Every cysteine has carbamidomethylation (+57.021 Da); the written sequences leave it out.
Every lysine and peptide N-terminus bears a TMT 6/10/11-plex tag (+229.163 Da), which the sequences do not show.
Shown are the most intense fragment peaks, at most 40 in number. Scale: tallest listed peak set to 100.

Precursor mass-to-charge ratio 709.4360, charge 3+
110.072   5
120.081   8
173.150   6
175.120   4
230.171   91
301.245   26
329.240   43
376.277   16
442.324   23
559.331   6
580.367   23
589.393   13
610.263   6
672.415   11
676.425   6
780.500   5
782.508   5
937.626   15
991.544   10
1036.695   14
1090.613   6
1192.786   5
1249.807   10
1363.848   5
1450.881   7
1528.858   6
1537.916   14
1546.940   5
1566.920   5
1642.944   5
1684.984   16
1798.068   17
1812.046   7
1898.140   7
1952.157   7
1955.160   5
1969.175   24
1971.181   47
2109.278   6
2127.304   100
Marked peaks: intact tag at 230.171; b1 at 329.240; a1 at 301.245; b2 at 442.324; y3 at 580.367; y13 at 1798.068; y12 at 1684.984; y1 at 376.277; y4 at 937.626; y5 at 1036.695; y11 at 1537.916; b3 at 589.393; b8 at 991.544; y8 at 1249.807; imm F at 120.081; y10 at 1450.881; b4 at 676.425; b9 at 1090.613; b11 at 1546.940; y9 at 1363.848; y7 at 1192.786
Top candidate: VLFSSNGGVVKGFK (prob. 99%)
Mods: only the fixed ones; Molecular formula: C91[13C]12H167N20[15N]3O24; Calculated monoisotopic mass: 2125.2868 Da; Precursor mass error: -0.3 ppm; Matched intensity: 58%; Order taken from the database: G12-F13

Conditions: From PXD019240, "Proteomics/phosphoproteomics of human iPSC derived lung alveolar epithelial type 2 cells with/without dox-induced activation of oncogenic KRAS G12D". The sample originates from Homo sapiens. The sample: strain: iPSC line with NKX2-1 GFP and SFTPC tdTomato reporters; material: iPSC-derived alveolar epithelial type 2 cells; genotype: doxycycline-inducible KRAS G12D in AAVS1; extract: whole proteome; tmt mix: doxycycline vs vehicle. Proteins were subjected to digestion with trypsin. Which instrument? Q Exactive HF-X. Fragments with a clear isotope pattern were recalculated as singly charged ions.